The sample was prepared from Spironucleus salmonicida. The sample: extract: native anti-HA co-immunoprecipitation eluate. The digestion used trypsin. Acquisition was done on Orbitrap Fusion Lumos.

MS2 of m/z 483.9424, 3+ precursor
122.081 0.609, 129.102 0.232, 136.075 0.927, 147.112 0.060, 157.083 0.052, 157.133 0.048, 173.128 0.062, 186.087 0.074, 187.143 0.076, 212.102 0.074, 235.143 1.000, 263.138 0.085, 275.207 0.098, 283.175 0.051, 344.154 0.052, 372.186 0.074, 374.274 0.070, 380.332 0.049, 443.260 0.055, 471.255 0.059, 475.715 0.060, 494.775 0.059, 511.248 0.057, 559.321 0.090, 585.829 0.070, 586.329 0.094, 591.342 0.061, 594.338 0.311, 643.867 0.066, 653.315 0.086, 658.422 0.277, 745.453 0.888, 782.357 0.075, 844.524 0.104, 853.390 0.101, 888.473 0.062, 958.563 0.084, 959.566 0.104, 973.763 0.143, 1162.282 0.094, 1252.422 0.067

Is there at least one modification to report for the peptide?
None to report.

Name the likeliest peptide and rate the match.
#1 YVASANVSGNLVKK - 0.99

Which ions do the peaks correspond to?
147.112  y1+
275.207  y2+
374.274  y3+
658.422  y6+
745.453  y7+
844.524  y8+
958.563  y9+
594.338  y12++
643.867  y13++
263.138  b2+
129.102  y1-H2O+
585.829  y12-NH3++
235.143  a2+
186.087  int. AN
344.154  int. ASAN
372.186  int. SANV
136.075  immonium Y
586.329  y12-NH3++ M+1

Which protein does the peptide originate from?
Uncharacterized protein (SS50377_16579, V6LIK0), residues 1754 to 1767.

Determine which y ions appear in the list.
y1, y2, y3, y6, y7, y8, y9, y12 and y13.

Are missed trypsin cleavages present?
1; cleavage was missed after K13.